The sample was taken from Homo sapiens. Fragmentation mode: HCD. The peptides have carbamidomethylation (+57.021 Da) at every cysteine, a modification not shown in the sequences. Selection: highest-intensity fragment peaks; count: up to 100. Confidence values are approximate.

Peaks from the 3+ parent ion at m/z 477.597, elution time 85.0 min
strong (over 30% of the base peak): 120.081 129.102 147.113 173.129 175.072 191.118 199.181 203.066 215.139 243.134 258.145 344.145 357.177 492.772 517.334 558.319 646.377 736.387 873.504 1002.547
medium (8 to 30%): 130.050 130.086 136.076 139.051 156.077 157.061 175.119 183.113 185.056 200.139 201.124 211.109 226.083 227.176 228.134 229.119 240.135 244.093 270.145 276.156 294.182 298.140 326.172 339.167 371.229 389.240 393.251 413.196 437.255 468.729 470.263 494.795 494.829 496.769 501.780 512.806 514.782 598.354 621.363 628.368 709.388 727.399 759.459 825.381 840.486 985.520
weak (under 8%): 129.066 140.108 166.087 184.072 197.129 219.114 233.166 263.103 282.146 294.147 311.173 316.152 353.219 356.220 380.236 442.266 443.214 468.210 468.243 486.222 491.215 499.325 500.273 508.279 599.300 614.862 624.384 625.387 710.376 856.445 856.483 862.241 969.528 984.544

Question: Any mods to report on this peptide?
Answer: No modifications to list.

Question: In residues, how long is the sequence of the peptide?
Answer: Length: 12 residues.

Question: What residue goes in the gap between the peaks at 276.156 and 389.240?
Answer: The distance between the peaks is 113.084, which fits the residue mass of leucine or isoleucine (L/I), 113.084.

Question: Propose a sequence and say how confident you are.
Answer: {"DSLLENLEKIEK": 0.99}

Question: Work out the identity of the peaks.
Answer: 147.113 [y1 +K], 276.156 [y2 +E], 389.240 [y3 +I], 517.334 [y4 +K], 646.377 [y5 +E], 759.459 [y6 +L], 380.236 [y6^2], 873.504 [y7 +N], 437.255 [y7^2], 1002.547 [y8 +E], 501.780 [y8^2], 558.319 [y9^2 +L], 614.862 [y10^2 +L], 203.066 [b2 +DS], 316.152 [b3 +L], 129.102 [y1-H2O], 130.086 [y1-NH3], 258.145 [y2-H2O], 371.229 [y3-H2O], 499.325 [y4-H2O], 628.368 [y5-H2O], 856.483 [y7-NH3], 984.544 [y8-H2O], 985.520 [y8-NH3], 492.772 [y8-H2O^2], 185.056 [b2-H2O], 298.140 [b3-H2O], 175.072 [a2], 339.167 [LEN-H2O internal], 356.220 [LLE internal], 357.177 [LEN internal], 470.263 [LLEN internal], 486.222 [ENLE internal], 500.273 [EKIE internal]

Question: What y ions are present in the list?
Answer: y1, y2, y3, y4, y5, y6, y7, y8, y9 and y10.

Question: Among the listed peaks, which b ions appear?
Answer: b2 and b3.